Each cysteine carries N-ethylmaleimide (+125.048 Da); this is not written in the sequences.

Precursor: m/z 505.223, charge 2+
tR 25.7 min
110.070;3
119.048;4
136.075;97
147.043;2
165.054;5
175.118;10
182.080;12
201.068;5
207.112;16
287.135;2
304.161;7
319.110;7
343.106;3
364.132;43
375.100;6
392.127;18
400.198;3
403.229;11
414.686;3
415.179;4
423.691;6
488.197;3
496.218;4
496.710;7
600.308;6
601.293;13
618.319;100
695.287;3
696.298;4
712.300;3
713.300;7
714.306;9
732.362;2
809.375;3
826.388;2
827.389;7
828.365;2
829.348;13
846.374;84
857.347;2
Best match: YCNTVER [very high]
Mods: only the fixed ones
Monoisotopic mass: 1008.4335 Da
Share of listed intensity explained: 80%
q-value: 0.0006
Observed mass: 1008.431 Da
Residues the ladder does not order: N3-T4
Annotated peaks: 618.319 -> y5+; 136.075 -> imm(Y); 846.374 -> y6+; 364.132 -> a2+; 392.127 -> b2+; 601.293 -> y5-NH3+; 829.348 -> y6-NH3+; 403.229 -> y3+; 175.118 -> y1+; 496.710 -> prec-NH3++; 304.161 -> y2+; 423.691 -> y6++; 600.308 -> y5-H2O+; 415.179 -> y6-NH3++; 496.218 -> prec-H2O++; 343.106 -> internal CN; 414.686 -> y6-H2O++; 828.365 -> y6-H2O+; 287.135 -> y2-NH3+

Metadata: Organisms in this study: Yarrowia lipolytica and Rhodotorula toruloides. Sample details: strain: IFO0880; material: cells; method: label-free data-dependent acquisition, Orbitrap Fusion Lumos. Enzyme: trypsin. Fragmentation was carried out by HCD.